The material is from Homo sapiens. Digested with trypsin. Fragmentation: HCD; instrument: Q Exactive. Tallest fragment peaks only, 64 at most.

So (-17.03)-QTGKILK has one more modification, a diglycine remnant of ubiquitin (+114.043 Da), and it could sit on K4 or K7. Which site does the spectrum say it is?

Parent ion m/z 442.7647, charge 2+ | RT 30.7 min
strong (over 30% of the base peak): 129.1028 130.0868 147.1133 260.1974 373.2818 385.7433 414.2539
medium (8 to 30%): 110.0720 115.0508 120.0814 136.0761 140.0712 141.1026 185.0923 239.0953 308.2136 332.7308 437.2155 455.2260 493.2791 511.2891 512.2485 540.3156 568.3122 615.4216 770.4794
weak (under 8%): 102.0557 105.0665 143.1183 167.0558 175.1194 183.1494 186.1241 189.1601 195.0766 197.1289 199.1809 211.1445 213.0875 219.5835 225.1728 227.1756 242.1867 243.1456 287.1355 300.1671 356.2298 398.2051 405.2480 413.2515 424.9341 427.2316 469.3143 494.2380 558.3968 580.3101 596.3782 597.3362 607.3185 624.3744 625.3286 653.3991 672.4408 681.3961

What is seen for y1 at 147.1133, y2 at 260.1974 and y3 at 373.2818 fits K4 and does not fit K7. The residue carrying it is K4: (-17.03)-QTGK(+114.04)ILK.

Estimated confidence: 99%
Labelled peaks: y1 (147.11); y2 (260.20); y3 (373.28); y4 (615.42); y4^2+ (308.21); y5 (672.44); b2 (213.09); b4 (512.25); b5 (625.33); y1-H2O (129.10); y1-NH3 (130.09); y2-H2O (242.19); b2-H2O (195.08); b4-H2O (494.24); b5-H2O (607.32); a2 (185.09); a5 (597.34); internal IL-CO (199.18); internal IL (227.18); internal GK(+114.04) (300.17); internal K(+114.04)I (356.23); internal GK(+114.04)I (413.25); internal K(+114.04)IL (469.31)